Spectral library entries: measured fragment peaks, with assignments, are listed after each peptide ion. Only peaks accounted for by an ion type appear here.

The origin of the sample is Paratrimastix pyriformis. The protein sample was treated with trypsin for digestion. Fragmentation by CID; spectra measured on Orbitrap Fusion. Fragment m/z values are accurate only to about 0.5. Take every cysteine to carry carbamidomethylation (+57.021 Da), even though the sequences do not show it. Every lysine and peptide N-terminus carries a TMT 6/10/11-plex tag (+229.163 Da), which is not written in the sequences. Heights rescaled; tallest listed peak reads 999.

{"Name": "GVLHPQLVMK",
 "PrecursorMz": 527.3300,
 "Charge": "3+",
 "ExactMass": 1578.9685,
 "x": [472.91, 636.38, 431.36, 507.27, 487.75, 606.30, 719.47, 499.45, 637.43, 376.07, 464.38, 537.40, 508.30, 607.31, 318.88, 602.99, 720.58, 386.29, 847.52, 377.03],
 "ab": [999, 736, 328, 286, 276, 268, 258, 125, 117, 114, 103, 54, 49, 45, 40, 38, 32, 24, 18, 17],
 "assignment": ["y6^2+", "b4", "b6^2+", "y2", "b7^2+", "y3", "y4", "b3", "b4 isotope", "y1", "y6-17^2+", "b8^2+", "y2 isotope", "y3 isotope", "b4^2+", "b9^2+", "y4 isotope", "b2", "y5", "y1 isotope"]}
Match probability: 0.99

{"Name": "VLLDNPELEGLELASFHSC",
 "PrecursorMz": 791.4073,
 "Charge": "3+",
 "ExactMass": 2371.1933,
 "x": [833.27, 637.28, 655.52, 776.63, 712.04, 868.23, 708.15, 638.27, 821.44, 550.06, 1053.88, 626.94, 709.23, 1097.66, 912.17, 950.30, 403.10, 784.18, 266.14, 951.45, 690.28, 1309.79, 682.00, 670.33],
 "ab": [999, 845, 740, 654, 413, 375, 314, 265, 245, 199, 191, 182, 171, 171, 167, 158, 150, 147, 97, 82, 67, 60, 57, 55],
 "assignment": ["b13^2+", "y5", "b10^2+", "b12^2+", "b11^2+", "b14^2+", "y6", "y5 isotope", "y7", "y4", "b17^2+", "b9^2+", "y6 isotope", "b18^2+", "b15^2+", "y8", "y3", "b5", "y2", "y8 isotope", "y6-18", "b10", "y12^2+", "b4"]}
Match probability: 0.99

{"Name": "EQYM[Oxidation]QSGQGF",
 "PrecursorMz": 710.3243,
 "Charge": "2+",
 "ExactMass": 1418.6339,
 "x": [701.28, 925.31, 797.37, 1012.45, 650.26, 495.08, 623.08, 1069.46, 770.21, 632.29, 1197.60, 487.33, 408.12, 478.16, 391.12, 477.12, 359.21, 351.14],
 "ab": [999, 411, 226, 219, 183, 105, 103, 100, 77, 76, 75, 72, 71, 66, 42, 38, 36, 34],
 "assignment": ["p-18^2+", "b5", "b4", "b6", "b3", "y5", "y6", "b7", "y7", "b3-18", "b8", "b2", "y4", "y5-17", "y4-17", "y5-18", "b1", "y3"]}
Match probability: 0.99